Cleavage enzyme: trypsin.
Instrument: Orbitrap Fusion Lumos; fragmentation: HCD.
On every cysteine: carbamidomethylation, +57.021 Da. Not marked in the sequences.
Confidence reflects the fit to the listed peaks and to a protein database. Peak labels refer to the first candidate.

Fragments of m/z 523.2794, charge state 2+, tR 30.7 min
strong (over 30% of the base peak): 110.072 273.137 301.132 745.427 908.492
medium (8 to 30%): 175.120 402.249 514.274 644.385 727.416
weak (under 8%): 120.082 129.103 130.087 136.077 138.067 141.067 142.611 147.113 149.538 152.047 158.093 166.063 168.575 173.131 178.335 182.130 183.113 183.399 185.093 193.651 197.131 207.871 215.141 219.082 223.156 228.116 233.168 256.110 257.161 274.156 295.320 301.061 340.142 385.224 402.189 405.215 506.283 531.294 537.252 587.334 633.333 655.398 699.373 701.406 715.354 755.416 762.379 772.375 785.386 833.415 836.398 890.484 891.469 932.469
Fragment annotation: 175.120 = y1; 402.249 = y4; 531.294 = y5; 644.385 = y6; 745.427 = y7; 908.492 = y8; 301.132 = b2; 715.354 = b6; 772.375 = b7; 158.093 = y1-NH3; 257.161 = y2-NH3; 385.224 = y4-NH3; 727.416 = y7-H2O; 890.484 = y8-H2O; 891.469 = y8-NH3; 273.137 = a2; 514.274 = precursor-H2O++; 197.131 = internal TL-H2O; 215.141 = internal TL; 110.072 = Imm-H; 136.077 = Imm-Y
Candidate: HYTLEAGVR (0.99)
PTMs: none
Molecular formula: C46H72N14O14
Calculated mass: 1044.5352 Da
Precursor error: +8.6 ppm
Matched intensity: 81%
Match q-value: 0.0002
Observed mass: 1044.544 Da
Residues the ladder does not order: none